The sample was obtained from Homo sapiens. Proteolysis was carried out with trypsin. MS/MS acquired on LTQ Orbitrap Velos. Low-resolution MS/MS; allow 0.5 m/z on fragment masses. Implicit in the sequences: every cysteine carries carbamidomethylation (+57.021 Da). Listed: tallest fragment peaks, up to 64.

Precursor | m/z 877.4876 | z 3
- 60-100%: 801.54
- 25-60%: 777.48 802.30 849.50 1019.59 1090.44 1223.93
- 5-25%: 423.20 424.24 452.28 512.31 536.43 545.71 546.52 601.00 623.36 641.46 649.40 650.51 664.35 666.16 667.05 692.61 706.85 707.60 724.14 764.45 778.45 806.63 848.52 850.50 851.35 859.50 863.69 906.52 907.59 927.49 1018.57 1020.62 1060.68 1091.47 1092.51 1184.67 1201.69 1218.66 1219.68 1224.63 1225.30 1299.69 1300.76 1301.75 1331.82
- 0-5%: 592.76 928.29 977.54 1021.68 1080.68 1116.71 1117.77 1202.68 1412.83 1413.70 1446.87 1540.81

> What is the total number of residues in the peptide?
Its length is 24 residues.

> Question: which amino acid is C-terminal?
R, that is, arginine.

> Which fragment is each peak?
y4 512.31
y6 +K[Label:13C(6)15N(2)]E 777.48
y7 +E 906.52
y8 +L 1019.59
y10 +QA 1218.66
y11 +L 1331.82
y12 +D 1446.87
y12 2+ 724.14
y17 2+ 977.54
y22 3+ 801.54
b4 452.28
b8 764.45
b11 2+ +LPP 536.43
b12 +L 1184.67
b12 2+ 592.76
b13 +D 1299.69
b13 2+ 650.51
b14 +L 1412.83
b14 2+ 706.85
b15 +Q 1540.81
b16 2+ +A 806.63
b18 2+ +LE 927.49
b19 3+ +K[Label:13C(6)15N(2)] 664.35
b21 2+ +EL 1116.71
b23 2+ +VD 1223.93
b9-H2O 859.50
a7 649.40
a9 849.50
y5 or b13-H2O 2+ 641.46
y20 2+ or y9 1090.44
y6 M+1 778.45
y7 M+1 907.59
y8 M+1 1020.62
y10 M+1 1219.68
b13 M+1 1300.76
b14 M+1 1413.70

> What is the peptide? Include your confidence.
* VEGR[Label:13C(6)15N(4)]PGASLPPLDLQALEK[Label:13C(6)15N(2)]ELVDR[Label:13C(6)15N(4)], probability 99%

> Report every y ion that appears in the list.
y4, y6, y7, y8, y10, y11, y12, y17 and y22.

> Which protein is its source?
Pyruvate carboxylase, mitochondrial (PC, P11498), residues 974 to 997.